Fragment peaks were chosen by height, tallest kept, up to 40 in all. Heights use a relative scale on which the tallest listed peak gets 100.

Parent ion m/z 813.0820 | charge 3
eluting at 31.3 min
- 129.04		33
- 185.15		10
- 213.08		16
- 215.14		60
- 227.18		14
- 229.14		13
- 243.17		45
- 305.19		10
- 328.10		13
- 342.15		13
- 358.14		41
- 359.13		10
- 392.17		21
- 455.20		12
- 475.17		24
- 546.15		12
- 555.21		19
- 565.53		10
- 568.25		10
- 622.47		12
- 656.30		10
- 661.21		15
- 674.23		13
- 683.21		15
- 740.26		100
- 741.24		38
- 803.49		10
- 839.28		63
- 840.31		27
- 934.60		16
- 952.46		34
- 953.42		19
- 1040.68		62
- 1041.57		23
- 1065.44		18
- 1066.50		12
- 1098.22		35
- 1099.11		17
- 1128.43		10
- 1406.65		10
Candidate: LEDPDFDAKPMILLVGQYSTGK
Probability correct: 99%
Mods: none
Elemental formula: C110H173N25O35S
Calculated mass: 2436.2247 Da
Precursor error: -0.2 ppm
Intensity explained: 78%
Backbone bonds with an ion: 15 of 21
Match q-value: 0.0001
Source protein: AT21416p (Past1, Q8T8W3)
Protein's organism: Drosophila melanogaster
Fragment assignments: 740.26 = y7 | 839.28 = y8 | 1040.68 = y19++ | 215.14 = a2 | 243.17 = b2 | 358.14 = b3 | 741.24 = y7 iso1 | 1098.22 = y20++ | 952.46 = y9 | 129.04 = y1-H2O | 840.31 = y8 iso1 | 392.17 = y4 | 953.42 = y9 iso1 | 555.21 = y5 | 1065.44 = y10 | 934.60 = y17++ | 683.21 = y6 | 342.15 = y6++ | 1066.50 = y10 iso1 | 455.20 = b4 | 305.19 = y3 | 1128.43 = b10 | 359.13 = b3 iso1 | 803.49 = y15++ | 1406.65 = y13

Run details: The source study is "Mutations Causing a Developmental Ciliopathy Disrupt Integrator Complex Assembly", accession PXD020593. Organisms in this study: Drosophila melanogaster and Homo sapiens. The sample: strain: S2. The digesting enzyme was trypsin. The spectra were recorded on Orbitrap Fusion. Fragment tolerance: 0.5 m/z.